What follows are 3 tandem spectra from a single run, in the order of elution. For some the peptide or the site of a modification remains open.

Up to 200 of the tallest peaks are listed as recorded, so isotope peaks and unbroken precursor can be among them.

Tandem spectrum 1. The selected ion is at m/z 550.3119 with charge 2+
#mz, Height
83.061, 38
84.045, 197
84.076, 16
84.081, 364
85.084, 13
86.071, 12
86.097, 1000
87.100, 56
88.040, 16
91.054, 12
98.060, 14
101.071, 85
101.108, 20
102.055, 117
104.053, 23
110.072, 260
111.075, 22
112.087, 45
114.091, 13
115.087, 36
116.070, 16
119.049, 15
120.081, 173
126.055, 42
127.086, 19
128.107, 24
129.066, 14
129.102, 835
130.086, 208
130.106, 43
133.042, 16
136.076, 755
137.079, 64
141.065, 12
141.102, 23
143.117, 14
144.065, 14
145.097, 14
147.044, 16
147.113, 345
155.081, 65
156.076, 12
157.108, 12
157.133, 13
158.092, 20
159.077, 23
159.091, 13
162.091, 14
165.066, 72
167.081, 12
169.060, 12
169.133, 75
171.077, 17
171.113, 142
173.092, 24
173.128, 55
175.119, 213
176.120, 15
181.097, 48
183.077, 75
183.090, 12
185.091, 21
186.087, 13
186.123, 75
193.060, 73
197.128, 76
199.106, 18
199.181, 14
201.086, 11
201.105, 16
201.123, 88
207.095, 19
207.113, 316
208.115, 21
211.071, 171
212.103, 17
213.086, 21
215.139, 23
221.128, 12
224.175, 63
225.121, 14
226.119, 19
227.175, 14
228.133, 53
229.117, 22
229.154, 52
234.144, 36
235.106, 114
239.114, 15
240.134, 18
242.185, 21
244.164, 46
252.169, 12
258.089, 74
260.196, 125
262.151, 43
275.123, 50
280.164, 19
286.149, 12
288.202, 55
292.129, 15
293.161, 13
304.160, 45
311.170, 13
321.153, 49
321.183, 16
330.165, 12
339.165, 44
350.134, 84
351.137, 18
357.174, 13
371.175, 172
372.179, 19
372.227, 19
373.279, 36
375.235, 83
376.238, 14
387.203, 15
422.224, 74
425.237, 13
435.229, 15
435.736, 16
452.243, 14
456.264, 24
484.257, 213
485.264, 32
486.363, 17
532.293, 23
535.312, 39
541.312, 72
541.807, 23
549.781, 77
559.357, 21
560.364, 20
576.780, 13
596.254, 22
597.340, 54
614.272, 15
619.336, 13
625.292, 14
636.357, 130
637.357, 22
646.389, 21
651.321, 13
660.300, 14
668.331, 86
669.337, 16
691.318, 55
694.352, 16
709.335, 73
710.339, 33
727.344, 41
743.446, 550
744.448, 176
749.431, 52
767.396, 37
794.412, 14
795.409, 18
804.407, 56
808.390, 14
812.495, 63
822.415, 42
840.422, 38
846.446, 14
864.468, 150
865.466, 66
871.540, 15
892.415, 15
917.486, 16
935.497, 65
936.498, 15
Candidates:
1) [Acetyl]-EGKPC[Carbamidomethyl]IIIK (40%)
Matched peaks: imm(E-18) 84.045, imm(K-17) 84.081, imm(K-17) 13C 85.084, imm(L/I) 86.097, imm(L/I) 13C 87.100, imm(K) 101.108, imm(E) 102.055, y1-18 129.102, y1-17 130.086, y1-18 13C 130.106, imm(C(cam)) 133.042, a1 144.065, y1 147.113, a2 201.086, b2-18 211.071, y2-18 242.185, y2 260.196, b3-18 339.165, b3 357.174, internal PC[Carbamidomethyl]I 371.175, internal PC[Carbamidomethyl]I 13C 372.179, y6(2+) 372.227, y3 373.279, internal C[Carbamidomethyl]II 387.203, internal PC[Carbamidomethyl]II 484.257, internal PC[Carbamidomethyl]II 13C 485.264, y4 486.363, p-18(2+) 541.312, b5-18 596.254, internal PC[Carbamidomethyl]III 597.340, y5 646.389, b6-18 709.335, b6-18 13C 710.339, b6 727.344, y6 743.446, y6 13C 744.448, b7-18 822.415, b7 840.422, y7 871.540, b8-18 935.497, b8-18 13C 936.498

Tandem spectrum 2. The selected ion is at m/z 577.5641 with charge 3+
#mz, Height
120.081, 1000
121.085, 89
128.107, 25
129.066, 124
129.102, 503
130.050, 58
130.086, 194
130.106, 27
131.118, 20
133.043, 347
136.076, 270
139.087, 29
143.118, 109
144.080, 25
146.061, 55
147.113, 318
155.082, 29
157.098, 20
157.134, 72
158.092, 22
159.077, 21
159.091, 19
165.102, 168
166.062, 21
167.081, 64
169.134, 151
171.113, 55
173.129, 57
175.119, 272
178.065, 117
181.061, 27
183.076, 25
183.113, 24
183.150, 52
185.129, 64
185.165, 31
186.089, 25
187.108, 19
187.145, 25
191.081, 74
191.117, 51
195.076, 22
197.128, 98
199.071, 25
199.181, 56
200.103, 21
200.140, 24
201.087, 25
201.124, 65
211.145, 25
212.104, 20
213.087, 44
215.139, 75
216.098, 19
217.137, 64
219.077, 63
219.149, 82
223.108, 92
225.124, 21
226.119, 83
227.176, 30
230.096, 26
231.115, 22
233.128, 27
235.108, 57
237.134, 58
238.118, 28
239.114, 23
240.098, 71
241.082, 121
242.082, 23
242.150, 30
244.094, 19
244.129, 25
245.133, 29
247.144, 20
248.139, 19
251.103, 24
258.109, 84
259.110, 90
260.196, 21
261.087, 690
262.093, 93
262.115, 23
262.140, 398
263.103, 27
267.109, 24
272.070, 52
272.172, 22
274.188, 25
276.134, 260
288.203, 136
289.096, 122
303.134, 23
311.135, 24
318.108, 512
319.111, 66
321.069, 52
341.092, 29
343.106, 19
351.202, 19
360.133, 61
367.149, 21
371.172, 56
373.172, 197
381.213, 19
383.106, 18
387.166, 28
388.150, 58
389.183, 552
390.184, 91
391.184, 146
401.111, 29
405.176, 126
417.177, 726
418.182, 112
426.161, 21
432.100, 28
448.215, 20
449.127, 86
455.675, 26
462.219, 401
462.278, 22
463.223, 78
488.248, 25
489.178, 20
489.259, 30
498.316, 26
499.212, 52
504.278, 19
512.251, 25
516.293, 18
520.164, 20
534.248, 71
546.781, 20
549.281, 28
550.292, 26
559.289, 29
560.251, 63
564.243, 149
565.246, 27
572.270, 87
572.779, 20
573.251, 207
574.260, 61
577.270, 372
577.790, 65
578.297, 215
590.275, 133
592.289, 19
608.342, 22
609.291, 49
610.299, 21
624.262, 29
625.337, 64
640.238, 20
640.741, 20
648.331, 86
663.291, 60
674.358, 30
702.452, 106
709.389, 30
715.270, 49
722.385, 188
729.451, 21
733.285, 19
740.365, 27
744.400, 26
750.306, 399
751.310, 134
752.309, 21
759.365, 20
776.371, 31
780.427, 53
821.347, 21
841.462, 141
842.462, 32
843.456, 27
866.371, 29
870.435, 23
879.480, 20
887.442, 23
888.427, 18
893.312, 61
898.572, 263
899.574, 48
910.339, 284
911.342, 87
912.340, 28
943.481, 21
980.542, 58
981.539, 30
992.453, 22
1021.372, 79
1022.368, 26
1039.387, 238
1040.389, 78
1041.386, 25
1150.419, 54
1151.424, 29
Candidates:
1) YN[Ammonia-loss]GVFQEC[Carbamidomethyl]C[Carbamidomethyl]QAEDK (75%)
Matched peaks: imm(F) 120.081, imm(F) 13C 121.085, y1-18 129.102, y1-17 130.086, y1-18 13C 130.106, imm(C(cam)) 133.043, imm(Y) 136.076, y1 147.113, internal GV 157.098, internal AE-18 183.076, internal QA 200.103, internal AE 201.087, internal VF-28 219.149, internal QE-18 240.098, y2-18 244.129, internal VF 247.144, internal FQ-28 248.139, internal QE 258.109, b2 261.087, b2 13C 262.093, y2 262.140, internal FQ 276.134, internal C[Carbamidomethyl]Q 289.096, b3 318.108, b3 13C 319.111, internal C[Carbamidomethyl]C[Carbamidomethyl] 321.069, internal C[Carbamidomethyl]QA 360.133, y3-18 373.172, internal FQE-18 387.166, a4 389.183, a4 13C 390.184, y3 391.184, internal FQE 405.176, b4 417.177, b4 13C 418.182, internal C[Carbamidomethyl]C[Carbamidomethyl]Q 449.127, y7(2+) 455.675, y4 462.219, y4 13C 463.223, internal C[Carbamidomethyl]QAE 489.178, internal C[Carbamidomethyl]C[Carbamidomethyl]QA 520.164, b5 564.243, b5 13C 565.246, y5-18 572.270, y5-17 573.251, y5 590.275, y6-17 733.285, y6 750.306, y6 13C 751.310, y6 13C2 752.309, b7 821.347, y7-17 893.312, y7 910.339, y7 13C 911.342, y7 13C2 912.340, y8-18 1021.372, y8-18 13C 1022.368, y8 1039.387, y8 13C 1040.389, y8 13C2 1041.386, y9-17 1150.419, y9-17 13C 1151.424

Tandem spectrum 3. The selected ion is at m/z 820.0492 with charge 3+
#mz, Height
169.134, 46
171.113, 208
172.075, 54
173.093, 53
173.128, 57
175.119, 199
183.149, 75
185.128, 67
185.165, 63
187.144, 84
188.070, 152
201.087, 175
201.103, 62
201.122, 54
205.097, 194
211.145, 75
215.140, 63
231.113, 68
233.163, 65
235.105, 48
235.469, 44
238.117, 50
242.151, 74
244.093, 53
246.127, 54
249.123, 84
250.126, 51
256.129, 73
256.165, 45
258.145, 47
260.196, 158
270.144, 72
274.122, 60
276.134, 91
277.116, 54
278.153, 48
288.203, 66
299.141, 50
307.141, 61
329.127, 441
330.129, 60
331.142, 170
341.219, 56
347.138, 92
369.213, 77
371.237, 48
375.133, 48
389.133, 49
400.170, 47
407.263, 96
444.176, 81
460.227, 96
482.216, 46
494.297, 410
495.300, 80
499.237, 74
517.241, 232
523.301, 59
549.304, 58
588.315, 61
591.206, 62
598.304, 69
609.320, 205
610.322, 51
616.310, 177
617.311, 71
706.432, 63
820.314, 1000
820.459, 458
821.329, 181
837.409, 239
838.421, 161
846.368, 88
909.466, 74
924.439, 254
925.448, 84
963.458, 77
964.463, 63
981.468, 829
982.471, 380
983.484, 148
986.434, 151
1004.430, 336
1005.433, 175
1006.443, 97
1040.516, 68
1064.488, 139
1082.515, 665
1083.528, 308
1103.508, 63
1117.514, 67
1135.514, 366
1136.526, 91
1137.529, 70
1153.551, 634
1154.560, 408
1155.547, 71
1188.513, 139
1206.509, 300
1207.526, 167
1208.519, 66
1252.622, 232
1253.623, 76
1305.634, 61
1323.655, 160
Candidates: none found

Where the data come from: Source organism: Mus musculus. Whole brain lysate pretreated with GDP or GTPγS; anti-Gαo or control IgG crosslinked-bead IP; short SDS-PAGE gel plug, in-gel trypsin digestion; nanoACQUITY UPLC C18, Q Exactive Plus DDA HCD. The sample: material: whole brain lysate immunoprecipitate; treatment: anti-Gαo IP, GDP; dose: 100 µM nucleotide; extract: gel plug in-gel tryptic digest. The digesting enzyme was trypsin. Data acquired on Q Exactive Plus.